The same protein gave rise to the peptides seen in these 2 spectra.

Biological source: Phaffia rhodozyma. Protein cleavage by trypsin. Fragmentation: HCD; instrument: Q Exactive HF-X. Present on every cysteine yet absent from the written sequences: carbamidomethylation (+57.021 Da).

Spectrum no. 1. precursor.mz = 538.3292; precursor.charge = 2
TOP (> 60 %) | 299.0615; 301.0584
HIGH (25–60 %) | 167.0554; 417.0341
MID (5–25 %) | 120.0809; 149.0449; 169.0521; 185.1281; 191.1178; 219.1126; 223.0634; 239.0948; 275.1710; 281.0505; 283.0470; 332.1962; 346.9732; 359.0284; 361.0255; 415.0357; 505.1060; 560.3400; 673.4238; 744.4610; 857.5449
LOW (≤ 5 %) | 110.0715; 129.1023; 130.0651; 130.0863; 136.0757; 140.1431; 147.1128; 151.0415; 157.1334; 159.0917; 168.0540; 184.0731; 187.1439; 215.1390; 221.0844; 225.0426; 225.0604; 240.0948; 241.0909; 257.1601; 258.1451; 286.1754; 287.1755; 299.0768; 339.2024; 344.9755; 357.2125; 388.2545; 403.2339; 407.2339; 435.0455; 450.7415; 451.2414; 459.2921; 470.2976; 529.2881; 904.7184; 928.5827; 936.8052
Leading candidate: FAIALTAIQK
Estimated confidence: 99%
Annotation: imm F 120.0809, y1-H2O 129.1023, y1-NH3 130.0863, y1 147.1128, a2 191.1178, b2 219.1126, y2-H2O 257.1601, y2-NH3 258.1451, y2 275.1710, internal-ALT 286.1754, b3 332.1962, internal-ALTA 357.2125, y3 388.2545, b4 403.2339, y4 459.2921, y5 560.3400, y6 673.4238, y7 744.4610, y8 857.5449, y9 928.5827

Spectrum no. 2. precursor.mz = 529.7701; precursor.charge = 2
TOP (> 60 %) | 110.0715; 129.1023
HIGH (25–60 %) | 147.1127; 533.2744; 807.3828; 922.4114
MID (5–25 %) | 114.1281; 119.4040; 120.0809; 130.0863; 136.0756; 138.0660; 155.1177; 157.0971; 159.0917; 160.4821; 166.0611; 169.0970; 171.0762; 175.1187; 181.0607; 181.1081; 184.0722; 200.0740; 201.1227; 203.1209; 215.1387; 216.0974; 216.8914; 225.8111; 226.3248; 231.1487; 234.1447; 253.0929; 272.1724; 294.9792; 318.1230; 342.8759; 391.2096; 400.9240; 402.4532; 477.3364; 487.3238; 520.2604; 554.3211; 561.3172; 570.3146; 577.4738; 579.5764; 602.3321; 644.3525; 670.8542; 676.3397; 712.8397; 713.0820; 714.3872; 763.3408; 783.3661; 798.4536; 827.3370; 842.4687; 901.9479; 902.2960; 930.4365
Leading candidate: KFSYPAMSK
Estimated confidence: 99%
Annotation: imm F 120.0809, y1-H2O 129.1023, y1-NH3 130.0863, imm Y 136.0756, y1 147.1127, y2 234.1447, y5 533.2744, b6-H2O 676.3397, y7 783.3661, b7-H2O 807.3828, y8 930.4365

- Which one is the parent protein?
  Translation initiation factor RLI1 (A0A0F7SG42).

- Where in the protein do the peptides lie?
  FAIALTAIQK (227-236), KFSYPAMSK (349-357).

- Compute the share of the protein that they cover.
  Of the 601 residues in the protein, the peptides cover 19, or 3%.